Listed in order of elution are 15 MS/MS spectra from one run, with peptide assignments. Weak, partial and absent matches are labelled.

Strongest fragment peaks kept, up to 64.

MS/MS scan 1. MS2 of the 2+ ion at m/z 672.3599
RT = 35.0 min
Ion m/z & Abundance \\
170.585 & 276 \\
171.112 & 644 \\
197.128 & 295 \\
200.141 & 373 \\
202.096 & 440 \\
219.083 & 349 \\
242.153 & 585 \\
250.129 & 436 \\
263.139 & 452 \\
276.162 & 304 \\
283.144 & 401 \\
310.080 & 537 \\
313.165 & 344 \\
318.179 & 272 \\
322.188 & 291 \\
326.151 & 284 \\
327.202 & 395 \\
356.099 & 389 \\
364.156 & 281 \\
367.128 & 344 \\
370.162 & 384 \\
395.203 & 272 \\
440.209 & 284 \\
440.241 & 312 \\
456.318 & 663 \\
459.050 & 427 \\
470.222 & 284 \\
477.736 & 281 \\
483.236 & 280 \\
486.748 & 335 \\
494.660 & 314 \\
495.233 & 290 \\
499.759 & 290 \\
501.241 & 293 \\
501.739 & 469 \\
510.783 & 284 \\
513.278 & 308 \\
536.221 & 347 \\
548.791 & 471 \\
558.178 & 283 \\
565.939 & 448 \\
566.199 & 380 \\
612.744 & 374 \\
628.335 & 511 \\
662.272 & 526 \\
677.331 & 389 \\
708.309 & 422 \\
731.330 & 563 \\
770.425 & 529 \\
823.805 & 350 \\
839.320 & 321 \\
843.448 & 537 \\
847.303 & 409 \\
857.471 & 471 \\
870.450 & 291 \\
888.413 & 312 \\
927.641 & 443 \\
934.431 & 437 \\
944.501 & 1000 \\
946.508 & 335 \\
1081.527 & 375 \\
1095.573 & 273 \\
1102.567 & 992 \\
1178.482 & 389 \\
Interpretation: AAVSASSAQDPVLK
Posterior probability: 0.90
Elemental formula: C57H98N16O21 | Share of listed intensity explained: 19% | Order not shown by the fragments: A1-V3, S4-A5, S7-D10, P11-K14
Annotation:
242.153 b(3)
456.318 y(4)
499.759 y(10)-NH3(2+)
628.335 y(13)-NH3(2+)
857.471 y(8)
888.413 b(10)
944.501 y(9)
1102.567 y(11)

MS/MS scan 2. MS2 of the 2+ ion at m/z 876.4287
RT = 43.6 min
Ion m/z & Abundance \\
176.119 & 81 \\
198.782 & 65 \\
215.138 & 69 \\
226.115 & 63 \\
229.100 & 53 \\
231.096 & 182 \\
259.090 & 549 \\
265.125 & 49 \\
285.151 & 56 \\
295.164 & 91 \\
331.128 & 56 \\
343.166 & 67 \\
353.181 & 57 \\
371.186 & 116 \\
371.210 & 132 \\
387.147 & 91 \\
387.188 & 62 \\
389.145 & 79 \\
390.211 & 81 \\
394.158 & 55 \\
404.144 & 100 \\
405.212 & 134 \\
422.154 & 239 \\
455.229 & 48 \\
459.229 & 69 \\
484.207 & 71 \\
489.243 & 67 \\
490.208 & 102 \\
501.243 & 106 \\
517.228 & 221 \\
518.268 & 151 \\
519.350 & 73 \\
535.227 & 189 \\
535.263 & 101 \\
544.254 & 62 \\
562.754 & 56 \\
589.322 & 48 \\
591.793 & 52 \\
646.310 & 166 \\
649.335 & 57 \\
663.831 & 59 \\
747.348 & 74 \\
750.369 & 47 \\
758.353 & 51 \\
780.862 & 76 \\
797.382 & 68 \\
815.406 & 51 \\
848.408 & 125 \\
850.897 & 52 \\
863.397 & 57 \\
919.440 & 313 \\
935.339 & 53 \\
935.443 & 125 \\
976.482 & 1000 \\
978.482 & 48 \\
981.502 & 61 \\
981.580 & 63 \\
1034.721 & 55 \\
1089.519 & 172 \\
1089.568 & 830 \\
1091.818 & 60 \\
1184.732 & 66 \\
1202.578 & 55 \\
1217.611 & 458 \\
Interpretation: EEYLQIGATTQQSQR
Posterior probability: 0.99
Elemental formula: C73H118N22O28 | Share of listed intensity explained: 54% | Order not shown by the fragments: G7-A8, T9-Q11, S13-R15
Annotation:
231.096 a(2)
259.090 b(2)
390.211 y(3)
394.158 a(3)
404.144 b(3)-H2O
405.212 int. YLQ
422.154 b(3)
501.243 y(4)-NH3
517.228 b(4)-H2O
518.268 y(4)
815.406 b(7)-H2O
848.408 y(7)
976.482 y(9)
1089.519 b(10)-NH3
1089.568 y(10)
1217.611 y(11)

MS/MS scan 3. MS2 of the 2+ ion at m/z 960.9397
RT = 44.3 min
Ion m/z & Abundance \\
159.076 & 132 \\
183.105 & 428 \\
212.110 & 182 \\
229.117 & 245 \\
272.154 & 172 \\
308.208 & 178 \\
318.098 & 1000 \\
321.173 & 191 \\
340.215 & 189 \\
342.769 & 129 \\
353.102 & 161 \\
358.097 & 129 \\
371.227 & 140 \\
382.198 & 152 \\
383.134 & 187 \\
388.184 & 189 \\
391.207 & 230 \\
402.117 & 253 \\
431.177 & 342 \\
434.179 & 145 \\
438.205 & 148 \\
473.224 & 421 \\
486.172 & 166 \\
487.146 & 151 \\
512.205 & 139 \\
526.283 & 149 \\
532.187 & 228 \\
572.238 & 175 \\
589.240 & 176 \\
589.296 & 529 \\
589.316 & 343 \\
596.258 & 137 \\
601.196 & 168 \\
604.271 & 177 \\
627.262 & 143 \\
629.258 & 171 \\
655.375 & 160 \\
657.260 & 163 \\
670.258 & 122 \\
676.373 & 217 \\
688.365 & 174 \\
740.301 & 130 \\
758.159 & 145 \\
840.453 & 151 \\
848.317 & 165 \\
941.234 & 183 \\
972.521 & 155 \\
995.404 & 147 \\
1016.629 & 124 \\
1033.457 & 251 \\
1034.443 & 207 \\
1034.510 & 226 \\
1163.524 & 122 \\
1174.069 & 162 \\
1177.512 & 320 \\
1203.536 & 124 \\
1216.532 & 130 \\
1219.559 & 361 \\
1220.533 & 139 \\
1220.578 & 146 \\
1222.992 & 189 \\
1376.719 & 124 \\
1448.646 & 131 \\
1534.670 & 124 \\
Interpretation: SAIDSDIGETEDVQAGGTR
Posterior probability: 0.90
Elemental formula: C76H125N23O35 | Share of listed intensity explained: 13% | Order not shown by the fragments: S1-A2, S5-D6, G8-D12, Q14-R19
Annotation:
159.076 b(2)
272.154 b(3)
589.240 b(6)
589.296 y(6)
688.365 y(7)
1219.559 y(12)
1534.670 y(15)

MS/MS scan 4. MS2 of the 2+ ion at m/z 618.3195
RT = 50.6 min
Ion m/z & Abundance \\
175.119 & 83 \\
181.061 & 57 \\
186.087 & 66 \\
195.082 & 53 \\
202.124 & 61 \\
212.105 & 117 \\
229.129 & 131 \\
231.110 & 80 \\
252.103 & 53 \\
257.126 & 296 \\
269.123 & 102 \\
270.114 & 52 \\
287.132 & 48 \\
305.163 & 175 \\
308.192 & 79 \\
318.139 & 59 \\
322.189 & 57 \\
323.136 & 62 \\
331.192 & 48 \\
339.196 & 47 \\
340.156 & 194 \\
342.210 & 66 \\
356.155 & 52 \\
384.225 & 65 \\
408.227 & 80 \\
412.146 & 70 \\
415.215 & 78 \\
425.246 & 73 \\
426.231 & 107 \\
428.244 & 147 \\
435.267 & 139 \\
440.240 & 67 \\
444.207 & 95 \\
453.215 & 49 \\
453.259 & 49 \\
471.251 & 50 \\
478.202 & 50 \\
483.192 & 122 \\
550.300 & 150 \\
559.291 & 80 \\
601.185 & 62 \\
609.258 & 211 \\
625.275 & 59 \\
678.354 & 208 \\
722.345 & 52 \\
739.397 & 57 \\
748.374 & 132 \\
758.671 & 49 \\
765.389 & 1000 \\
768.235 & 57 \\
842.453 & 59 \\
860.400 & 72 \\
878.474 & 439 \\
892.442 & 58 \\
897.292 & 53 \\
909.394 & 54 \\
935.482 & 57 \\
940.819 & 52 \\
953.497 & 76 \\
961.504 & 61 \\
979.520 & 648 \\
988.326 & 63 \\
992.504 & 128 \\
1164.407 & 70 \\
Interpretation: AGQTLSQDLFR
Posterior probability: 0.99
Elemental formula: C53H86N16O18 | Share of listed intensity explained: 54% | Order not shown by the fragments: A1-Q3
Annotation:
175.119 y(1)
186.087 int. GQ
229.129 a(3)
257.126 b(3)
305.163 y(2)-NH3
322.189 y(2)
340.156 b(4)-H2O
435.267 y(3)
444.207 int. LSQD
471.251 b(5)
550.300 y(4)
678.354 y(5)
748.374 y(6)-NH3
765.389 y(6)
878.474 y(7)
961.504 y(8)-H2O
979.520 y(8)

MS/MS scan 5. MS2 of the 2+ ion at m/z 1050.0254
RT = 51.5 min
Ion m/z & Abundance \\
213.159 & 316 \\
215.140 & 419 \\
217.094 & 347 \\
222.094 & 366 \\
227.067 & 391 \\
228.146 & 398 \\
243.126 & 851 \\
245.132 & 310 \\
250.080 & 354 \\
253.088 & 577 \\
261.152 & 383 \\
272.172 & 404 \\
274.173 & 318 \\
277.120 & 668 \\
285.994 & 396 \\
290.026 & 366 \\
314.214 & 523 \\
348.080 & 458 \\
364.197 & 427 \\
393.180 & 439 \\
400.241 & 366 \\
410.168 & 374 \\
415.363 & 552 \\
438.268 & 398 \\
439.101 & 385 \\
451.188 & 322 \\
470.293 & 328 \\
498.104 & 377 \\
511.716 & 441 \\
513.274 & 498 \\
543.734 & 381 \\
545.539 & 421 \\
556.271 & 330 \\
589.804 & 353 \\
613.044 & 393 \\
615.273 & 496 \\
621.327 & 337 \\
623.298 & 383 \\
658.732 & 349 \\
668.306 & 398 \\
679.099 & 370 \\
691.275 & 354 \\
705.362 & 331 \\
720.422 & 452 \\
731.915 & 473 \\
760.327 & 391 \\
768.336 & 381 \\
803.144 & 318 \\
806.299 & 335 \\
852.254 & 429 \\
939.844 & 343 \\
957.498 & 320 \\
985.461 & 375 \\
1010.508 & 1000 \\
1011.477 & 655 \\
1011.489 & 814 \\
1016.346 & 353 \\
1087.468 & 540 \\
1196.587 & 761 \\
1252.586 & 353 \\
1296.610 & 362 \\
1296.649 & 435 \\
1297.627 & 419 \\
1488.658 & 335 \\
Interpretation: LVTFENVTGQPQQGAEQPR
Posterior probability: 0.60
Close rivals: another sequence or form (0.40)
Annotation:
213.159 b(2)
272.172 y(2)
1010.508 y(9)
1296.610 y(12)
1296.649 b(12)-H2O
1297.627 b(12)-NH3

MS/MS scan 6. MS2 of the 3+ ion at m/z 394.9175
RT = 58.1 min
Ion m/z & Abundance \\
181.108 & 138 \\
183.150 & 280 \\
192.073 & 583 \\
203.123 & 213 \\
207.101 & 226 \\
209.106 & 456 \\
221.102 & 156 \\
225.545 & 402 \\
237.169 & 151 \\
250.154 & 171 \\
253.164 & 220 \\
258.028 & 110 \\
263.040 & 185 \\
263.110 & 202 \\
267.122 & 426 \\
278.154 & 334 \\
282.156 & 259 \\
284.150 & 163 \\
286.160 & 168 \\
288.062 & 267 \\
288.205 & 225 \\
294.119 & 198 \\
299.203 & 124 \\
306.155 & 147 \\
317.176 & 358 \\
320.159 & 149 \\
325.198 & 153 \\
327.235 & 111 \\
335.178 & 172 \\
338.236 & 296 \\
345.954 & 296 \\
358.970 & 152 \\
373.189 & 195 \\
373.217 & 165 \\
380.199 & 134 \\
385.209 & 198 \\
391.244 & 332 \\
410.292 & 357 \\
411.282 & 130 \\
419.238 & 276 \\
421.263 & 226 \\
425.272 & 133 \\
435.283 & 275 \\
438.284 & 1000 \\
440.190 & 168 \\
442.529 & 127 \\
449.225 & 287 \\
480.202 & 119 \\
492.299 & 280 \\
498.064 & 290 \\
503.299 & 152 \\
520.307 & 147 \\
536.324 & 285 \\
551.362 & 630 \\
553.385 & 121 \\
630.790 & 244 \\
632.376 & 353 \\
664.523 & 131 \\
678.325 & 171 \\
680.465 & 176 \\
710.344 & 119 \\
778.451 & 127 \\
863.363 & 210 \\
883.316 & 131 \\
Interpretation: LRPALLAGIMK
Posterior probability: 0.90
Elemental formula: C54H99N15O12S | Share of listed intensity explained: 23% | Order not shown by the fragments: L1-A4, L6-G8, M10-K11
Annotation:
253.164 b(2)-NH3
278.154 y(2)
325.198 int. RPA
373.189 int. AGIM
391.244 y(3)
421.263 b(4)-NH3
438.284 b(4)
551.362 b(5)
632.376 y(6)

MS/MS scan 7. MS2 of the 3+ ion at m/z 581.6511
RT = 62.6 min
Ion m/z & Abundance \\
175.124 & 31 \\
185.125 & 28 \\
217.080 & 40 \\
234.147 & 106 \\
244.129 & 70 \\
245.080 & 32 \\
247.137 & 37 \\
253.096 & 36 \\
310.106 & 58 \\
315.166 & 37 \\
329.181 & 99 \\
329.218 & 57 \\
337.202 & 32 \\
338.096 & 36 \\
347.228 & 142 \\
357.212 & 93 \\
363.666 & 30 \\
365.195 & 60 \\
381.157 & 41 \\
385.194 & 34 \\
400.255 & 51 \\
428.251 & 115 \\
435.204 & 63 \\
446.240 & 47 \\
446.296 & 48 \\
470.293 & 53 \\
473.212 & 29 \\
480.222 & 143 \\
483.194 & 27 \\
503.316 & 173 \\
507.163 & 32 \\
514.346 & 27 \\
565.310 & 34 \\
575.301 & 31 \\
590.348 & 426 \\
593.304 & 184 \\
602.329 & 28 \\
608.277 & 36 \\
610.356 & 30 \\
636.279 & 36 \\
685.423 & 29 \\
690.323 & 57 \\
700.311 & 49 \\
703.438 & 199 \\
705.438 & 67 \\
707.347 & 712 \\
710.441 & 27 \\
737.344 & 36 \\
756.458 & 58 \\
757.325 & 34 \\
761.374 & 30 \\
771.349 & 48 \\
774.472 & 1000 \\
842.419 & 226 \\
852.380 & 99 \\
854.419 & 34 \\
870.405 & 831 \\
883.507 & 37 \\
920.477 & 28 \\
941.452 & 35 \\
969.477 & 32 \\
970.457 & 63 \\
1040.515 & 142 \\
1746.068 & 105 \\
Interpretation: VAGHDINYVALSGVLSK
Posterior probability: 0.99
Elemental formula: C78H127N21O24 | Share of listed intensity explained: 74% | Order not shown by the fragments: V1-H4, S16-K17
Annotation:
234.147 y(2)
244.129 int. SGV
329.181 int. ALSG
329.218 y(3)-H2O
347.228 y(3)
357.212 int. LSGV
365.195 b(4)
446.296 y(4)
480.222 b(5)
503.316 y(5)
565.310 a(6)
575.301 b(6)-H2O
590.348 y(6)
593.304 b(6)
685.423 y(7)-H2O
690.323 b(7)-NH3
703.438 y(7)
707.347 b(7)
756.458 y(8)-H2O
774.472 y(8)
842.419 a(8)
870.405 b(8)
969.477 b(9)
1040.515 b(10)

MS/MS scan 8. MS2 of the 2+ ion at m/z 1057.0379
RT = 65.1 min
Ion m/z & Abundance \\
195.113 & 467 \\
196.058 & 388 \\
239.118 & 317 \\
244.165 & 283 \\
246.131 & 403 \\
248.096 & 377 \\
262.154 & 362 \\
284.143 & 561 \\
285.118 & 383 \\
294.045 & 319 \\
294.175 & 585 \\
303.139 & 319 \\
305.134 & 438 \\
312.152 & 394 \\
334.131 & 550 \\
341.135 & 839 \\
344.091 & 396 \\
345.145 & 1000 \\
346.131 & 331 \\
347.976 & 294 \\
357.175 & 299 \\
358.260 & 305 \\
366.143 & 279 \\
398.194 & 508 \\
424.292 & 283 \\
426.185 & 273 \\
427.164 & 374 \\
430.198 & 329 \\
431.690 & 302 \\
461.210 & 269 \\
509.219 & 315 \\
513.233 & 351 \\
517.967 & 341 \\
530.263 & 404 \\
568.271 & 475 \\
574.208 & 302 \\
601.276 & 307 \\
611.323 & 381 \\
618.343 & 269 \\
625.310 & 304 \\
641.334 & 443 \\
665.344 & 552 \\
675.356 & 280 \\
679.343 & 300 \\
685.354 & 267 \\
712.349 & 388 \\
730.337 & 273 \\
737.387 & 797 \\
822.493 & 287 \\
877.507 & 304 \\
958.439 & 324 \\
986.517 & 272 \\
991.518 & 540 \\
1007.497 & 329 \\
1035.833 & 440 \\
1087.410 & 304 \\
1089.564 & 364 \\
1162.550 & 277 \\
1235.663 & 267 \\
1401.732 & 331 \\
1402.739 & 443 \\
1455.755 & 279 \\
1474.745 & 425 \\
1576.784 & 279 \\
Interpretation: TQDPAKAPNTPDVLEIEFK
Posterior probability: 0.90
Elemental formula: C94H149N23O32 | Share of listed intensity explained: 22% | Order not shown by the fragments: T1-D3, P4-A5, P8-T10, P11-D12, V13-L14, E15-E17, F18-K19
Annotation:
294.175 y(2)
345.145 b(3)
513.233 b(5)
641.334 b(6)
665.344 y(5)
712.349 b(7)
877.507 y(7)
1007.497 b(10)-NH3
1089.564 y(9)
1401.732 y(12)
1402.739 y(12) M+1
1455.755 y(13)-NH3

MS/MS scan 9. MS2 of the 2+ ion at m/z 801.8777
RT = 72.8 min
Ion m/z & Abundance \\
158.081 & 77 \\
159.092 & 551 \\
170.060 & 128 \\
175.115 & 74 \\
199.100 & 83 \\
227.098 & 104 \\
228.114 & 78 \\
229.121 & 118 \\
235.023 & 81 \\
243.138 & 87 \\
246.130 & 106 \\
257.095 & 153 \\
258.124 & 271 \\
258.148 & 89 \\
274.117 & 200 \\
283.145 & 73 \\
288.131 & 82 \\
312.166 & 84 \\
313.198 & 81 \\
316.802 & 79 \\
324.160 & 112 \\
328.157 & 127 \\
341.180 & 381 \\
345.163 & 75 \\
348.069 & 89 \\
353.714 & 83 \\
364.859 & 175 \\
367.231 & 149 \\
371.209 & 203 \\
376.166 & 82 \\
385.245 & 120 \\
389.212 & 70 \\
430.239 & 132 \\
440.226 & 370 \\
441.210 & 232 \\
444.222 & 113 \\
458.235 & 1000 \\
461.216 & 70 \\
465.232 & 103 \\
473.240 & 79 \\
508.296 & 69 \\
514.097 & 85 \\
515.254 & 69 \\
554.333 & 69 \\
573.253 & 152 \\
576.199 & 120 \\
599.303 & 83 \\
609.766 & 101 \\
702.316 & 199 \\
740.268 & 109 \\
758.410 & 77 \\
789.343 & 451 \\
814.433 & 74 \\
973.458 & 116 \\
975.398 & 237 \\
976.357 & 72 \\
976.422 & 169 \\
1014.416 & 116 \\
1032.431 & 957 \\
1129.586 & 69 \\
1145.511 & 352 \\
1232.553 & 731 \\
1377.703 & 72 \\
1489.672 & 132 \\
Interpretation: LAWSLGWSEDGPER
Posterior probability: 0.99
Elemental formula: C72H103N19O23 | Share of listed intensity explained: 57% | Order not shown by the fragments: A2-W3, G11-R14
Annotation:
159.092 immonium W
258.124 int. AW
274.117 int. WS
371.209 b(3)
440.226 b(4)-H2O
441.210 y(4)-NH3
444.222 int. WSLG
458.235 b(4)
573.253 y(5)
702.316 y(6)
789.343 y(7)
814.433 b(7)
975.398 y(8)
1014.416 y(9)-H2O
1032.431 y(9)
1145.511 b(10)
1232.553 y(11)
1489.672 y(13)

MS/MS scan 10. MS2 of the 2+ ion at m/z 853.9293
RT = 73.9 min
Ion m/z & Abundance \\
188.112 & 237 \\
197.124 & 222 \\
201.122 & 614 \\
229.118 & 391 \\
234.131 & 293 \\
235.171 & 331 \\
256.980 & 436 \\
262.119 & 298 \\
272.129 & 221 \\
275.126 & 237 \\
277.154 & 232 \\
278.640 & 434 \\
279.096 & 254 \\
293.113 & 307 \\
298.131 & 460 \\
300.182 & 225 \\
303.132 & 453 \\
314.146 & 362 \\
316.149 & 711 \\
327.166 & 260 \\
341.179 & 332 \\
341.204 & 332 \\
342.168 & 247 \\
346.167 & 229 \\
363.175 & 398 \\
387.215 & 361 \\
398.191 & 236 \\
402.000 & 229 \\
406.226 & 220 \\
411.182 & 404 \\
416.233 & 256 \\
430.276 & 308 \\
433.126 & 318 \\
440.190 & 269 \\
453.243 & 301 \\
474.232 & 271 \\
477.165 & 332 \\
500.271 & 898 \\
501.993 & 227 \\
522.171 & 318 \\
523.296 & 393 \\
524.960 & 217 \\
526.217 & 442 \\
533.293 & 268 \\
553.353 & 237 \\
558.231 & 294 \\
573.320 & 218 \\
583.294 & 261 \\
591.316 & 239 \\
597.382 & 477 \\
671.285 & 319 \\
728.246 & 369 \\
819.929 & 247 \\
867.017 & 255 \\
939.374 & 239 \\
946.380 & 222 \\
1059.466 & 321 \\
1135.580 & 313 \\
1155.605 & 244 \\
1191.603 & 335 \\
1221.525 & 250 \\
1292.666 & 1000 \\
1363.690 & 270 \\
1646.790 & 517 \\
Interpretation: IDSVTGDIFSTAPLDR
Posterior probability: 0.90
Elemental formula: C74H119N19O27 | Share of listed intensity explained: 14% | Order not shown by the fragments: I1-D2, G6-R16
Annotation:
201.122 a(2)
229.118 b(2)
316.149 b(3)
1191.603 y(11)
1292.666 y(12)

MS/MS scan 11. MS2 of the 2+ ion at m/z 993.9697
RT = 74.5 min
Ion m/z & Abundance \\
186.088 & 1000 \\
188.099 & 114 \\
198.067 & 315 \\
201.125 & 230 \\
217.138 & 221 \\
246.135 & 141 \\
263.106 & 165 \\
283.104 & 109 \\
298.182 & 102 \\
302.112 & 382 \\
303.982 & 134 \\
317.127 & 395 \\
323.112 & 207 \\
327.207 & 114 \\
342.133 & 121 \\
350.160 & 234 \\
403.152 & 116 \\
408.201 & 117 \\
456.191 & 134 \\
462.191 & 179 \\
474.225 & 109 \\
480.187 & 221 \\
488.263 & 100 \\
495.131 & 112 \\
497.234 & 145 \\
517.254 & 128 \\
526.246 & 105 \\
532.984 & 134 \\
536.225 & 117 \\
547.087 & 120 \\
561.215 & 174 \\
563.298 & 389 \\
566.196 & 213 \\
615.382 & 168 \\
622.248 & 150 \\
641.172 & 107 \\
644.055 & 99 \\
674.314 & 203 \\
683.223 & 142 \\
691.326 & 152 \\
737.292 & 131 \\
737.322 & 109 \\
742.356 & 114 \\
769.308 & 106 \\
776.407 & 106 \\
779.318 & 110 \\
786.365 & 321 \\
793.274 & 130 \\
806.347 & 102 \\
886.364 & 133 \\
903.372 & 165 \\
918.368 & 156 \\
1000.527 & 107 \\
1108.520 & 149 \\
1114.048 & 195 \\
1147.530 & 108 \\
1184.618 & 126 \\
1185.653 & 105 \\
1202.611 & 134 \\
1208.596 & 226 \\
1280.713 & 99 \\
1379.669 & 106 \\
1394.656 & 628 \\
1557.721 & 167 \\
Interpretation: GQMIYWTDVTTQGSMIR
Posterior probability: 0.90
Elemental formula: C86H135N23O27S2 | Share of listed intensity explained: 25% | Order not shown by the fragments: G1-Q2, T7-Q12, G13-R17
Annotation:
186.088 b(2)
317.127 b(3)
488.263 y(4)-H2O
563.298 y(5)
1208.596 y(11)
1394.656 y(12)
1557.721 y(13)

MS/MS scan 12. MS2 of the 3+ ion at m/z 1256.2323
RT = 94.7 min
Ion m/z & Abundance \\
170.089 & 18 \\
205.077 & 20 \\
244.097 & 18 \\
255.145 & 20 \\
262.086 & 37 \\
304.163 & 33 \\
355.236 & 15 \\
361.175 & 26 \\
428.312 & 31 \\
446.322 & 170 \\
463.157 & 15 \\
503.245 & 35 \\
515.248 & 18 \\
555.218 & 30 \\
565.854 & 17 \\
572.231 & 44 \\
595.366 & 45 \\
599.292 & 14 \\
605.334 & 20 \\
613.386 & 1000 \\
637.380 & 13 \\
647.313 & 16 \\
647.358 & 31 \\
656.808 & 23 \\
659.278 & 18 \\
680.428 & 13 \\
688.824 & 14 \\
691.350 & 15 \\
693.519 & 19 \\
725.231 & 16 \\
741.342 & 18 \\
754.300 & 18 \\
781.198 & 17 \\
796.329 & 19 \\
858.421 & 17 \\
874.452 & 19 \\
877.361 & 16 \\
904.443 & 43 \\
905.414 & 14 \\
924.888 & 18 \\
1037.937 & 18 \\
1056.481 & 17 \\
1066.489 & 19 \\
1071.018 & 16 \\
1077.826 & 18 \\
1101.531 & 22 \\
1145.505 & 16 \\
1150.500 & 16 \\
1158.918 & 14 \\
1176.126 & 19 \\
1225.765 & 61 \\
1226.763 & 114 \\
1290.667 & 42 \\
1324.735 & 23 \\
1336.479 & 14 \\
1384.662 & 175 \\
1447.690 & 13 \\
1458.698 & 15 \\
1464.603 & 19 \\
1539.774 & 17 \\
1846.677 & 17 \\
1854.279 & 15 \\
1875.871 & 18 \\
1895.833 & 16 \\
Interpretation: DAGSYLMMEHVTGALSDLSFGEAPPASQPSLSSEER
Posterior probability: 0.60
Close rivals: another sequence or form (0.40)
Annotation:
244.097 b(3)
304.163 y(2)
659.278 b(12)-H2O(2+)
904.443 y(8)
1101.531 y(10)-H2O
1384.662 y(13)
1875.871 y(18)

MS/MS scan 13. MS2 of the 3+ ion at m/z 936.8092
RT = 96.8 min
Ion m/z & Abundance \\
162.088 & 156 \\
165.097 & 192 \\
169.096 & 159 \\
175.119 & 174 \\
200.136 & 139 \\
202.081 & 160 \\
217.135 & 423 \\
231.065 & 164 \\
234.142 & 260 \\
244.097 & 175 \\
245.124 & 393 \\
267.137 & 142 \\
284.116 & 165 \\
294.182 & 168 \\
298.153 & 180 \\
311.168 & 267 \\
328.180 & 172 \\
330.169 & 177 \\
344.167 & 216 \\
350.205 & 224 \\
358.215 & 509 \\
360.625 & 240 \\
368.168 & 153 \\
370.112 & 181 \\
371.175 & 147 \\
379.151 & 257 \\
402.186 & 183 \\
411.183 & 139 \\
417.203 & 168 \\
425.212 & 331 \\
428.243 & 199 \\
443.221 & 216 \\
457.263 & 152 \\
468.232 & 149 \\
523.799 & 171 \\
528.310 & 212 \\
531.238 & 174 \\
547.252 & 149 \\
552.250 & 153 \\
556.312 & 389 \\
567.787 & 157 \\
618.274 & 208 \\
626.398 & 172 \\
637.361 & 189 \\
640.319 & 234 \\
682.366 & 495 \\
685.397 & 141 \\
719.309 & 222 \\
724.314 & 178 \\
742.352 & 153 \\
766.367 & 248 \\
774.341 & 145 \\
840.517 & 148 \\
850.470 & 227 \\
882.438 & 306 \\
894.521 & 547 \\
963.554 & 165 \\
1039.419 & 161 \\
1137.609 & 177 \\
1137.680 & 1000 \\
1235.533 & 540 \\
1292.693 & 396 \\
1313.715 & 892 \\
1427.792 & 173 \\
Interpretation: LPIPDSQVLTIDPALPVEDAAEDYAR
Posterior probability: 0.90
Elemental formula: C125H198N30O43 | Share of listed intensity explained: 13% | Order not shown by the fragments: L1-V8, T10-D12, P13-L15, P16-V17, E18-A20, A21-A25
Annotation:
175.119 y(1)
618.274 y(11)(2+)
724.314 y(6)
850.470 b(8)
963.554 b(9)
1039.419 y(9)
1235.533 y(11)
1292.693 b(12)

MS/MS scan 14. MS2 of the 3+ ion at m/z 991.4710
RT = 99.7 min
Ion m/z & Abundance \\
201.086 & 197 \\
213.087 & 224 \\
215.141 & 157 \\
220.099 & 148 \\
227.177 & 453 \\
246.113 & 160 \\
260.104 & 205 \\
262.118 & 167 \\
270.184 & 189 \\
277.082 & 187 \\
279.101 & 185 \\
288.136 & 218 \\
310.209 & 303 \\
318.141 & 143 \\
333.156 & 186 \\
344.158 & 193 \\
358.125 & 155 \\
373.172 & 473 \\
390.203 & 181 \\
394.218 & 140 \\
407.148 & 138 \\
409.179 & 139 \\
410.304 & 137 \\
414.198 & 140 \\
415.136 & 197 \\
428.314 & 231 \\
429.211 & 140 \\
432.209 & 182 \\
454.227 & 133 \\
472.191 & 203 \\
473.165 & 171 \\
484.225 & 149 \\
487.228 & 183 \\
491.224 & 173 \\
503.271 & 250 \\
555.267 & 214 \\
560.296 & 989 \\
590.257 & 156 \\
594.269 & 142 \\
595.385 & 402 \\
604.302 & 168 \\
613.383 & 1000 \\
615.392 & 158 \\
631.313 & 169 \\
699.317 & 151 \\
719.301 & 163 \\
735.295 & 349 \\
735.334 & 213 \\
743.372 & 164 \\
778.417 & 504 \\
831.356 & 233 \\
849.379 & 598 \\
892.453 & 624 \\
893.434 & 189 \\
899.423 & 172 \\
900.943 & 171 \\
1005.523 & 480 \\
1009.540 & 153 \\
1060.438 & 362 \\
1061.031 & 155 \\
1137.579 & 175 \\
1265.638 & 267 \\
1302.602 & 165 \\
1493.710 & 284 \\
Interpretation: LLTM(+15.99)EMNPDYAAITQQMLNFAGLQDK
Posterior probability: 0.80
Close rivals: LLTMEM(+15.99)NPDYAAITQQMLNFAGLQDK (0.10)
Localization is not certain.
Annotation (first sequence):
227.177 b(2)
310.209 b(3)-H2O
333.156 int. NFA
373.172 y(3)-NH3
390.203 y(3)
414.198 int. GLQD
503.271 y(9)(2+)
560.296 y(5)
604.302 b(5)
735.334 b(6)
778.417 y(7)
849.379 b(7)
892.453 y(8)
1005.523 y(9)
1302.602 b(12)-CH4SO

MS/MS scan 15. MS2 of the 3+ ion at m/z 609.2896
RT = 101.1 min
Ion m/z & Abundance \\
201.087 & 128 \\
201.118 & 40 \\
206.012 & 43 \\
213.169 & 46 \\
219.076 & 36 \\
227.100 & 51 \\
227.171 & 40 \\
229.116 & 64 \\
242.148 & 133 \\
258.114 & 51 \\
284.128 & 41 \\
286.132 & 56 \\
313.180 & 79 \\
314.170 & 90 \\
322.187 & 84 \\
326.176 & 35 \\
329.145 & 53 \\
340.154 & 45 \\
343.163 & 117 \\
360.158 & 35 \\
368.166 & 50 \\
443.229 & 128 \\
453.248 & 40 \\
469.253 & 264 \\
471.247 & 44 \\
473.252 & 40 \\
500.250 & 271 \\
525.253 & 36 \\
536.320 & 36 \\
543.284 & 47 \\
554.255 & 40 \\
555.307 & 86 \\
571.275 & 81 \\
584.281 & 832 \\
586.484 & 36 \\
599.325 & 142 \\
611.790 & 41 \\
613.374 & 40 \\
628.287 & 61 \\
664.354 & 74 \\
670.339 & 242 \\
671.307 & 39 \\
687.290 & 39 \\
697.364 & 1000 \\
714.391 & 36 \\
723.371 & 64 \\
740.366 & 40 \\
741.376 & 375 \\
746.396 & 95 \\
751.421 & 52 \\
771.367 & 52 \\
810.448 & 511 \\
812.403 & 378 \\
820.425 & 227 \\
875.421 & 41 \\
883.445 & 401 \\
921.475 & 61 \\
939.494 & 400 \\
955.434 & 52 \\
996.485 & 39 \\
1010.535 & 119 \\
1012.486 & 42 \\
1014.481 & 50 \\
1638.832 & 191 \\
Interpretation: LDMELEMAFFVGPGNR
Posterior probability: 0.90
Elemental formula: C81H124N20O24S2 | Share of listed intensity explained: 19% | Order not shown by the fragments: L1-D2, E4-F9, P13-R16
Annotation:
229.116 b(2)
360.158 b(3)
443.229 y(4)
500.250 y(5)
584.281 b(5)-H2O
599.325 y(6)
746.396 y(7)

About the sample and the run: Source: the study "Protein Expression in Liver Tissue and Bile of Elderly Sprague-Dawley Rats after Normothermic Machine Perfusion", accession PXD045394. Organism: Rattus norvegicus. The sample: strain: Sprague-Dawley; material: liver tissue. Proteins were subjected to digestion with trypsin. The spectra were recorded on impact II.